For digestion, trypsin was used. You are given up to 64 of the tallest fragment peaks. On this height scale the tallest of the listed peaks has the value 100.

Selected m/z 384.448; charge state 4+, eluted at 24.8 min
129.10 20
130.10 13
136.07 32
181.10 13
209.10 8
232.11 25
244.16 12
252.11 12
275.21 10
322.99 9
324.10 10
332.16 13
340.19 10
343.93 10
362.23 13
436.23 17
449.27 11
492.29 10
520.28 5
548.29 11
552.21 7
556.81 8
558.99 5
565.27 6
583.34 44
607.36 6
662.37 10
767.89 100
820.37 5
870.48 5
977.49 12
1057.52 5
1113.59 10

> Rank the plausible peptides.
1) YC[Carbamidomethyl]VEIAHNVSSKK (0.99)

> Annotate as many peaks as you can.
129.10,y1-H2O
136.07,imm(Y)
275.21,y2
324.10,b2
362.23,y3
436.23,int IAHN
449.27,y4
492.29,y9²⁺
548.29,y10-NH3²⁺
552.21,b4
556.81,y10²⁺
767.89,precursor²⁺
870.48,y8

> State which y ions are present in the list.
y2, y3, y4, y8, y9 and y10.